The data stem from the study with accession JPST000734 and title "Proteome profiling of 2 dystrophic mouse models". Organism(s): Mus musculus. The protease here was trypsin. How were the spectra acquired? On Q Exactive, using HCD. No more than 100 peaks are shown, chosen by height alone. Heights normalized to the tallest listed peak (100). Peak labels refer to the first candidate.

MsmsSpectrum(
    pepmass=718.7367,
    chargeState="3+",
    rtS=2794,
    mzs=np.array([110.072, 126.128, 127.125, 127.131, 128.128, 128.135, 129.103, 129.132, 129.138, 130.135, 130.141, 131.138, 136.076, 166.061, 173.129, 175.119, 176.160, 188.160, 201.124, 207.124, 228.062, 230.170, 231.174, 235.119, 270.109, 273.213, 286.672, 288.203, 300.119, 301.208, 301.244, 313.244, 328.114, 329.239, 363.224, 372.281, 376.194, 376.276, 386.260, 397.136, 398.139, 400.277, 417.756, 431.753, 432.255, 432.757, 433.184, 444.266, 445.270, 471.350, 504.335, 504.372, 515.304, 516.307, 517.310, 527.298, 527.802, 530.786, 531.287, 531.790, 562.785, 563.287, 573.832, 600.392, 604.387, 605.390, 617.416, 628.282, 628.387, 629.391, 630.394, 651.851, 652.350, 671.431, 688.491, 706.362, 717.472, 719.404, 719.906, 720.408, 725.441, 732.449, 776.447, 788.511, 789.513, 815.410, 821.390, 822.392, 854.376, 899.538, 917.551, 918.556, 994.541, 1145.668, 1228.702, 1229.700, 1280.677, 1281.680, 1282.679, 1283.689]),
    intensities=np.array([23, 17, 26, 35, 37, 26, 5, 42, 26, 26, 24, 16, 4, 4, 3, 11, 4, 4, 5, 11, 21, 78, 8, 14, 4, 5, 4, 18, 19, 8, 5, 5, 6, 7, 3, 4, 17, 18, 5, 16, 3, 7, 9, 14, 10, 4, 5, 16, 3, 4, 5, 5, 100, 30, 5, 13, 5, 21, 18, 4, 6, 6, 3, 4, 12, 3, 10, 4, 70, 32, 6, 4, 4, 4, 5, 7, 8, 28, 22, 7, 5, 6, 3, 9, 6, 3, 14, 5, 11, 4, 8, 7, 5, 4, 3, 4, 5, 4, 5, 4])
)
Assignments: 515.304 b3 | 230.170 cleaved tag | 628.387 b4 | 129.132 reporter | 128.128 reporter | 127.131 reporter | 629.391 b4 iso1 | 516.307 b3 iso1 | 129.138 reporter | 127.125 reporter | 128.135 reporter | 130.135 reporter | 130.141 reporter | 110.072 immonium H | 376.276 y1 | 126.128 reporter | 131.138 reporter | 431.753 b6 2+ | 604.387 y2 | 432.255 b6 2+ iso1 | 788.511 y4 | 917.551 y5 | 231.174 cleaved tag iso1 | 301.208 b1 | 400.277 b2 | 918.556 y5 iso1 | 562.785 b8 2+ | 630.394 b4 iso2 | 563.287 b8 2+ iso1 | 789.513 y4 iso1 | 517.310 b3 iso2 | 725.441 b5 | 273.213 a1 | 1229.700 y8-CH4SO iso1 | 600.392 a4 | 432.757 b6 2+ iso2 | 899.538 y5-H2O | 372.281 a2 | 1145.668 y7 | 1228.702 y8-CH4SO | 605.390 y2 iso1
Peptide: [TMT6plex]-AVDIPHM[Oxidation]DIEALK[Succinyl]K[TMT6plex] (confidence 70%)